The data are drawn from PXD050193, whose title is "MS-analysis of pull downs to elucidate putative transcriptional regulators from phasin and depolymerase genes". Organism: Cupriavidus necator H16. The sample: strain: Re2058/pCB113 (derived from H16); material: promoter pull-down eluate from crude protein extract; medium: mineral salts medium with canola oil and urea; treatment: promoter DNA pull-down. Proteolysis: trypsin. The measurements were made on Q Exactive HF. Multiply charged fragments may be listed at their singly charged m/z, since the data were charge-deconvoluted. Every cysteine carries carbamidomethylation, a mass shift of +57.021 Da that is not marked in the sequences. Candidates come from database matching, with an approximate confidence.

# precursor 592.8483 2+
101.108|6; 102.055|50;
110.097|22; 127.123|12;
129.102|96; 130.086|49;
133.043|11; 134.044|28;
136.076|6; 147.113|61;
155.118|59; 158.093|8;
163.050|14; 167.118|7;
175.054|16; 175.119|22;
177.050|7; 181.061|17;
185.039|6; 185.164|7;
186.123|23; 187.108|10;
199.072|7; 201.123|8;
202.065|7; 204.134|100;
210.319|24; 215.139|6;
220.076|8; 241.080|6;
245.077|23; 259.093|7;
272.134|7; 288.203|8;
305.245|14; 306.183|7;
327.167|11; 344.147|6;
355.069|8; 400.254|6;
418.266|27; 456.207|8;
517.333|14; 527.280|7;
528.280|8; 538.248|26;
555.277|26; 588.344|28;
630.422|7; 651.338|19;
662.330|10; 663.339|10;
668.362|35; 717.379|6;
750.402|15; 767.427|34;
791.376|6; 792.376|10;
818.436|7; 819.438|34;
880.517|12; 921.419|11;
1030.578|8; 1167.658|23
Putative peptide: (+26)-KGDEVIVLTGK, 0.90
PTMs: an acetaldehyde adduct on the N-terminus | Calculated monoisotopic mass: 1183.6812 Da | Precursor mass error: +0.7 ppm | Explained intensity: 64% | From protein: Large ribosomal subunit protein uL24 (rplX, Q0K630) | Position in protein: 6-16 | Protein's organism: Cupriavidus necator | Precursor neutral mass: 1183.682 Da | Stretches of unproven order: G2-D3
Fragment annotation: 204.13 is y2, 129.10 is y1-H2O, 147.11 is y1, 155.12 is b1, 102.06 is imm E, 130.09 is y1-NH3, 668.36 is b6, 767.43 is b7, 418.27 is y4, 538.25 is b5-NH3, 555.28 is b5, 186.12 is y2-H2O, 245.08 is internal-DE, 651.34 is b6-NH3, 750.40 is b7-NH3, 517.33 is y5, 127.12 is a1, 880.52 is b8, 327.17 is b3, 187.11 is y2-NH3, 456.21 is b4, 1030.58 is y10, 527.28 is a5, 630.42 is y6, 215.14 is internal-LT, 101.11 is imm K, 400.25 is y4-H2O, 344.15 is internal-DEV